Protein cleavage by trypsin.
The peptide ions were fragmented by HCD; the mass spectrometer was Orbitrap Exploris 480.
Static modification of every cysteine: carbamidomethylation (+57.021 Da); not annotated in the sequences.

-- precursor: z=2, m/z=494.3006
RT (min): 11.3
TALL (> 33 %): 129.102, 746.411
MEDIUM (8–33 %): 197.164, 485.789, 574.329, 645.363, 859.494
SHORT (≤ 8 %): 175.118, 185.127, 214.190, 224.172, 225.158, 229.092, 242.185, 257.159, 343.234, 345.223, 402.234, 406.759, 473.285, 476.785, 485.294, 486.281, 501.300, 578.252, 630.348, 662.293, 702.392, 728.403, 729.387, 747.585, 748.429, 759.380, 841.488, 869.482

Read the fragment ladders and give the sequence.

Precursor m/z 494.3006 at 2+ works out to 986.587 Da neutral mass.

Stepping through the y ions from the C-terminus, beginning from water plus a proton (19.018):
y1 175.118: +156.100 = R
y3 345.223: +170.105 = maybe A + V, or G + L/I; order not shown
y4 473.285: +128.062 = Q
y5 574.329: +101.044 = T
y6 645.363: +71.034 = A
y7 746.411: +101.048 = T
y8 859.494: +113.083 = L/I
Whole peptide (MH+) minus the last y ion: 128.10 = K

For the b series, read from the N-terminus and start from a proton (1.007):
b2 242.185: +241.178 = maybe K + L/I; order not shown
b3 343.234: +101.049 = T

These steps get as far as KLTATQ[gap 170.105]R, leaving the gaps open. L is written for L/I.

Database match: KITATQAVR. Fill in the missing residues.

170.105: AV, 170.106 by calculation
The peptide's calculated mass is 986.587 Da.

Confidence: 0.99
What each peak is:
m/z 746.411: y7
m/z 859.494: y8
m/z 645.363: y6
m/z 574.329: y5
m/z 485.789: parent-NH3(2+)
m/z 242.185: b2
m/z 175.118: y1
m/z 485.294: parent-H2O(2+)
m/z 224.172: b2-H2O
m/z 728.403: y7-H2O
m/z 225.158: b2-NH3
m/z 214.190: a2
m/z 841.488: y8-H2O
m/z 473.285: y4
m/z 345.223: y3
m/z 729.387: y7-NH3
m/z 343.234: b3
m/z 257.159: y2-NH3